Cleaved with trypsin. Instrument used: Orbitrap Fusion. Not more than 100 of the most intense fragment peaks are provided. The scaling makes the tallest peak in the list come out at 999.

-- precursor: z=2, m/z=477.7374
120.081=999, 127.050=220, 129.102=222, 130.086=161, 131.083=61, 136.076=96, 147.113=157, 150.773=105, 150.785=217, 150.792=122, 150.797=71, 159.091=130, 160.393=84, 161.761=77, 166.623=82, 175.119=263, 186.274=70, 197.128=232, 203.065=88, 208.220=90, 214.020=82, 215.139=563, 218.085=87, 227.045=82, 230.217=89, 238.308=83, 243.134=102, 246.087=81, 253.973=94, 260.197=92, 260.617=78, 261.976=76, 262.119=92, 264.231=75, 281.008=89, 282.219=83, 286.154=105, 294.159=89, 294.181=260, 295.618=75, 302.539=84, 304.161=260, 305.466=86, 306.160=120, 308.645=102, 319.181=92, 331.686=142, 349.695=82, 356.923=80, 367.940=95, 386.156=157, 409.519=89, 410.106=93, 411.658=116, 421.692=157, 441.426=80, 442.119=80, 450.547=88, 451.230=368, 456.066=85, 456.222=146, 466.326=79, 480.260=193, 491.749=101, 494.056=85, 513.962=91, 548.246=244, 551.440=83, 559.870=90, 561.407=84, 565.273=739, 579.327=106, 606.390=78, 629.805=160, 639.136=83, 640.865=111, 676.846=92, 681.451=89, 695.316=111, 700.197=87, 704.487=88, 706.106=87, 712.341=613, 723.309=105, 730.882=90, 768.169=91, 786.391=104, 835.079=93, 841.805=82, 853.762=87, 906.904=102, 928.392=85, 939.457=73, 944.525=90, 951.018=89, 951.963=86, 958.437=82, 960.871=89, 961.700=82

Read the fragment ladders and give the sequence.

From precursor m/z 477.7374 and charge 2+, the neutral mass comes to 953.460 Da.

y ladder, read from the C-terminal end, beginning with water plus a proton (19.018):
y1 175.119: +156.101 = R
y2 304.161: +129.042 = E
y3 451.230: +147.069 = F
y4 565.273: +114.043 = N
y5 712.341: +147.068 = F
From the end of the y ladder to the whole peptide (MH+): 242.13 = a gap consistent with E + L/I, or K + N

Partial sequence: [gap 242.13]FNFER.

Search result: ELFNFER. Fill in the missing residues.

242.13 Da is EL, whose residues add up to 242.127.
Calculated mass 953.461 Da; observed 953.460 Da.

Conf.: 99%
Fragment matches:
  120.081 Imm-F
  565.273 y4
  712.341 y5
  215.139 a2
  451.230 y3
  175.119 y1
  304.161 y2
  548.246 y4-NH3
  695.316 y5-NH3
  286.154 y2-H2O
  243.134 b2